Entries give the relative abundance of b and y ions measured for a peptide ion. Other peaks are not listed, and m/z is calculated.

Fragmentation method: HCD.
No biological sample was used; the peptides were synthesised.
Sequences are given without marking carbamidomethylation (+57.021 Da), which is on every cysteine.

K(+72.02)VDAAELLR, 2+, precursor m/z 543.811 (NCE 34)
175.1190 : 49 (y1)
288.2030 : 7 (y2)
300.1918 : 6 (b2)
394.2191 : 1 (y7 2+)
401.2871 : 5 (y3)
415.2187 : 8 (b3)
530.3297 : 5 (y4)
601.3668 : 11 (y5)
672.4039 : 25 (y6)
787.4308 : 100 (y7)
886.4993 : 24 (y8)

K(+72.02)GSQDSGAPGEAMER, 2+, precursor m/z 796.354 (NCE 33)
175.1190 : 53 (y1)
258.1448 : 4 (b2)
304.1616 : 24 (y2)
435.2020 : 38 (y3)
506.2391 : 91 (y4)
560.2404 : 3 (y11 2+)
635.2817 : 100 (y5)
1086.4698 : 4 (b11)

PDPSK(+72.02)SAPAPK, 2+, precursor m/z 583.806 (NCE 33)
147.1128 : 4 (y1)
213.0870 : 36 (b2)
242.1499 : 1 (y5 2+)
244.1656 : 42 (y2)
310.1397 : 1 (b3)
315.2027 : 3 (y3)
342.6636 : 1 (b6 2+)
378.1821 : 1 (b7 2+)
385.7240 : 2 (y7 2+)
397.1718 : 1 (b4)
412.2554 : 25 (y4)
426.7085 : 1 (b8 2+)
429.2400 : 3 (y8 2+)
462.2271 : 1 (b9 2+)
477.7664 : 100 (y9 2+)
483.2926 : 9 (y5)
535.2798 : 7 (y10 2+)
570.3246 : 22 (y6)
597.2878 : 2 (b5)
684.3199 : 2 (b6)
755.3570 : 5 (b7)
770.4407 : 13 (y7)
857.4727 : 24 (y8)
923.4469 : 4 (b9)
954.5255 : 63 (y9)
1020.4996 : 1 (b10)
1069.5524 : 13 (y10)

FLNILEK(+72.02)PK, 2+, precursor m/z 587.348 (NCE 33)
147.1128 : 26 (y1)
244.1656 : 85 (y2)
261.1598 : 85 (b2)
375.2027 : 52 (b3)
444.2816 : 47 (y3)
488.2867 : 7 (b4)
573.3243 : 36 (y4)
686.4083 : 97 (y5)
799.4924 : 32 (y6)
913.5353 : 100 (y7)
1026.6194 : 10 (y8)